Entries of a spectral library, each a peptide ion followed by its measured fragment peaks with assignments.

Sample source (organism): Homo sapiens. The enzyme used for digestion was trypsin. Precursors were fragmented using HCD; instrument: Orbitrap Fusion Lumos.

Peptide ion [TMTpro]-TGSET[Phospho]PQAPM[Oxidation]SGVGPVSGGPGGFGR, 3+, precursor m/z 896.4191
[149.48 5]
[149.48 7]
[149.49 6]
[149.49 9]
[149.50 17]
[149.50 12]
[149.51 6]
[149.51 6]
[149.52 5]
[169.13 5]
[175.12 5] = y1
[178.40 44]
[181.10 5]
[198.12 5] = PQ-CO internal
[226.12 10] = PQ internal
[232.14 6] = y2
[245.09 26] = PM[Oxidation] internal
[297.15 5] = PQA internal
[320.09 5]
[332.13 12] = PM[Oxidation]S internal
[371.14 4]
[389.15 14] = PM[Oxidation]SG internal
[396.22 4]
[416.23 12]
[438.74 20]
[451.32 4]
[460.22 11]
[463.28 6] = b2
[488.22 9] = PM[Oxidation]SGV internal
[494.26 26] = y11++
[527.23 7]
[529.77 8]
[550.31 11] = b3
[590.30 12] = y6
[602.42 5]
[647.32 9] = y7
[669.27 4]
[679.36 20] = b4
[704.35 21] = y8
[734.37 12] = y17-CH4SO++
[762.39 91] = b5-H3PO4
[766.37 16] = y17++
[791.38 42] = y9
[876.47 5]
[890.44 7] = y10
[959.51 4]
[969.49 5] = y11-H2O
[987.50 71] = y11
[1027.50 4] = y12-NH3
[1030.55 8]
[1044.52 100] = y12
[1058.54 33] = b8-H3PO4
[1076.55 7]
[1085.48 17] = b7
[1138.50 6] = b8-H2O
[1143.59 20] = y13
[1156.52 32] = b8
[1200.61 18] = y14
[1287.64 36] = y15
[1370.67 4]
[1467.73 18] = y17-CH4SO
[1531.73 27] = y17
[1546.75 5]
[1775.87 5]
Certainty: 99%

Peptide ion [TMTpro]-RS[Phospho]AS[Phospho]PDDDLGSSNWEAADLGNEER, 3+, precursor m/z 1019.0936
[159.09 11] = imm W
[175.12 21] = y1
[178.40 16]
[272.17 10]
[301.19 12] = b3-H3PO4++
[304.16 21] = y2
[335.70 17]
[344.71 13]
[384.69 68] = b4-H3PO4++
[404.28 10]
[414.26 10]
[443.14 12] = PDDD internal
[451.32 10]
[461.31 10] = b1
[490.73 20] = b6-H3PO4++
[499.25 12]
[508.26 11]
[530.34 9] = b2-H3PO4
[539.72 11] = b6++
[548.24 25] = b7-H3PO4++
[556.77 17]
[565.77 11]
[597.23 13] = b7++
[604.27 34] = y5
[605.76 46] = b8-H3PO4++
[618.38 10]
[654.74 24] = b8++
[662.30 11] = b9-H3PO4++
[670.39 22]
[685.34 8]
[688.41 11]
[690.81 11] = b10-H3PO4++
[717.35 100] = y6
[725.32 11]
[768.37 44] = b4-H3PO4
[785.87 10]
[825.86 11]
[832.38 36] = y7
[834.86 20] = b13-H3PO4++
[888.80 8]
[903.41 49] = y8
[913.90 10]
[921.46 10]
[943.43 11]
[947.77 10]
[948.10 25]
[953.77 16]
[954.11 43]
[974.45 95] = y9
[980.76 20]
[986.47 60]
[986.76 19]
[992.43 16] = b15-H3PO4++
[1072.48 9]
[1085.48 12] = y10-H2O
[1103.49 81] = y10
[1289.57 38] = y11
[1398.64 10]
[1403.61 19] = y12
[1490.65 19] = y13
[1577.68 11] = y14
[1634.70 27] = y15
[1747.78 15] = y16
[1862.81 11] = y17
Certainty: 99%

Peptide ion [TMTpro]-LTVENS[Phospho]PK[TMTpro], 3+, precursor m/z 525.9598
[139.09 5]
[157.10 6]
[167.08 6]
[184.07 5]
[185.09 3]
[194.65 2]
[230.17 4]
[237.09 4]
[244.16 9]
[250.68 5]
[264.68 3]
[273.68 10]
[274.69 67] = y2++
[280.69 4]
[282.05 2] = NS[Phospho] internal
[295.10 7]
[300.70 3]
[305.21 12] = whole tag
[309.20 14] = y3-H3PO4++
[313.11 4]
[323.20 4]
[330.22 2]
[343.71 26]
[349.20 15]
[366.22 24] = y4-H3PO4++
[388.29 18]
[390.30 5] = a1
[405.31 2]
[410.20 4]
[411.19 6]
[418.30 26] = b1
[421.74 4]
[428.21 100]
[451.32 55] = y1
[456.76 3]
[461.30 11]
[465.76 8]
[475.32 4]
[478.29 3]
[493.30 6] = parent-H3PO4+++
[501.33 16] = b2-H2O
[518.34 2]
[519.35 53] = b2
[546.36 3]
[547.37 3]
[548.37 54] = y2
[574.39 3]
[590.42 8] = a3
[600.40 12] = b3-H2O
[617.39 6] = y3-H3PO4
[618.41 46] = b3
[645.39 3]
[686.41 7]
[719.46 6] = a4
[731.44 12] = y4-H3PO4
[746.47 3]
[747.46 39] = b4
[764.48 11]
[842.47 3]
[843.45 3]
[860.48 2] = y5-H3PO4
[861.50 25] = b5
[912.51 3]
[930.52 15] = b6-H3PO4
Certainty: 99%

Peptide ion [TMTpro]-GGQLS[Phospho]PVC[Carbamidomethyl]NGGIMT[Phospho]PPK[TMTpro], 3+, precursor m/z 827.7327
[142.09 5]
[178.40 29]
[187.11 4]
[230.17 8]
[242.08 8]
[243.13 5]
[245.08 5]
[274.69 5] = y2++
[301.69 4]
[305.21 8] = whole tag
[314.10 4]
[323.22 22] = y3++
[343.12 4]
[353.11 4]
[358.16 15]
[358.24 7]
[364.73 6] = y4-H3PO4++
[371.12 12]
[388.29 13]
[399.74 9]
[413.74 6]
[430.25 10] = y5-H3PO4++
[449.28 9]
[451.32 35] = y1
[463.27 4]
[500.16 7]
[508.34 43]
[538.35 14]
[547.31 7] = b3
[548.37 27] = y2
[595.37 34]
[602.38 100]
[615.19 7]
[628.82 6]
[645.42 32] = y3
[651.44 5]
[657.33 7]
[660.40 5] = b4
[687.47 5]
[692.39 4]
[702.79 5]
[710.40 22]
[715.47 28]
[728.46 11] = y4-H3PO4
[729.42 18] = b5-H3PO4
[730.21 4]
[766.46 5]
[807.42 5]
[825.43 27]
[844.51 27]
[859.50 11] = y5-H3PO4
[925.54 13] = b7-H3PO4
[936.46 5]
[954.47 18]
[959.53 71]
[1023.52 9] = b7
[1030.61 5]
[1058.60 31]
[1065.50 5]
[1083.51 5]
[1115.62 4]
[1306.57 5]
[1313.66 4] = b11-H3PO4
[1324.58 16]
Certainty: 99%

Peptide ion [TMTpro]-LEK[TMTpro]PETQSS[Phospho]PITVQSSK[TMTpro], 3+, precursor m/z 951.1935
[138.05 6]
[178.40 6]
[230.17 14]
[305.21 9] = whole tag
[388.29 7]
[418.30 10] = b1
[451.32 26] = y1
[490.32 20] = b3++
[538.35 20] = y2
[547.34 10] = b2
[548.37 6]
[564.40 7]
[603.37 13] = b5++
[625.38 39] = y3
[635.40 10]
[647.34 6]
[653.90 8] = b6++
[659.40 8] = EK[TMTpro]P internal
[686.40 10]
[695.41 6]
[717.42 6]
[717.92 40] = b7++
[736.42 10] = y4-NH3
[744.39 17]
[752.44 8] = b8-H2O++
[753.44 43] = y4
[761.44 9] = b8++
[786.95 23]
[794.49 14]
[795.45 14]
[795.95 77] = b9-H3PO4++
[804.96 7]
[835.47 8]
[845.54 7]
[852.51 26] = y5
[878.02 10]
[892.01 16]
[901.02 7] = b11-H3PO4++
[906.52 8]
[907.58 9]
[912.20 12]
[912.53 100]
[918.53 37] = parent-H3PO4+++
[924.53 23]
[933.53 14]
[936.01 7]
[942.54 15]
[945.19 12] = parent-H2O+++
[953.56 46] = y6
[979.64 24] = b3
[991.53 16] = b12-H2O++
[992.07 9]
[1056.10 7]
[1090.60 10]
[1161.64 21]
[1163.69 49] = y8
[1232.71 6] = y9-H3PO4
[1287.72 14]
[1296.73 8]
[1301.73 14]
[1345.72 6]
[1434.84 10] = b7
[1590.89 11] = b9-H3PO4
[1756.94 6]
Certainty: 95%